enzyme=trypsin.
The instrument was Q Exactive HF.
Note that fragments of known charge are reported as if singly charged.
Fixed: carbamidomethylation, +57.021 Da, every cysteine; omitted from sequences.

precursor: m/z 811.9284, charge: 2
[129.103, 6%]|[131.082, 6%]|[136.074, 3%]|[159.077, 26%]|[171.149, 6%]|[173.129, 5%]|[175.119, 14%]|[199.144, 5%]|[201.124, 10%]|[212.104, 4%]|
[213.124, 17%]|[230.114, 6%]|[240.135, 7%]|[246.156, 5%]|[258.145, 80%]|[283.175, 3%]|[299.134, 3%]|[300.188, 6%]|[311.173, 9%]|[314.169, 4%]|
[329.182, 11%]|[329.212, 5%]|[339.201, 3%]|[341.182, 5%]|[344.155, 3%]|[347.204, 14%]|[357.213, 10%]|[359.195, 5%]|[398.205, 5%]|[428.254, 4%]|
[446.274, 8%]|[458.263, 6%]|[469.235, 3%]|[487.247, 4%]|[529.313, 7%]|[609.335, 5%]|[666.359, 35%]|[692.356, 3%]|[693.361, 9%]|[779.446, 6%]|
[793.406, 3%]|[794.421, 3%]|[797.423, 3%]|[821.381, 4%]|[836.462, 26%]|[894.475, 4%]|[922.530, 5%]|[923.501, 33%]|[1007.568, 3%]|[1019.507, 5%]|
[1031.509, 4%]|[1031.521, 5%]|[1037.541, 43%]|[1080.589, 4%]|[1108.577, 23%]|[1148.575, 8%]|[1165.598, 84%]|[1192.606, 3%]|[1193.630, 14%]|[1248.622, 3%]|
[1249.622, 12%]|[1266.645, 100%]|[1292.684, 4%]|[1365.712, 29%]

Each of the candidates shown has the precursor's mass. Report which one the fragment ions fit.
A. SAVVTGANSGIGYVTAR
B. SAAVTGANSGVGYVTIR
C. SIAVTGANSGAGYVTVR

Pick A, SAVVTGANSGIGYVTAR.

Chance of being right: 0.99
Peaks accounted for: 131.082 [a2+], 136.074 [immonium Y], 159.077 [b2+], 171.149 [internal-VV-CO], 173.129 [internal-VT-CO], 175.119 [y1+], 199.144 [internal-VV], 201.124 [internal-VT], 212.104 [internal-TGA-H2O], 230.114 [internal-TGA], 240.135 [b3-H2O+], 246.156 [y2+], 258.145 [b3+], 329.182 [internal-VTGA], 339.201 [b4-H2O+], 344.155 [internal-TGAN], 347.204 [y3+], 357.213 [b4+], 446.274 [y4+], 458.263 [b5+], 609.335 [y5+], 666.359 [y6+], 779.446 [y7+], 836.462 [y8+], 923.501 [y9+], 1037.541 [y10+], 1108.577 [y11+], 1148.575 [y12-NH3+], 1165.598 [y12+], 1249.622 [y13-NH3+], 1266.645 [y13+], 1365.712 [y14+]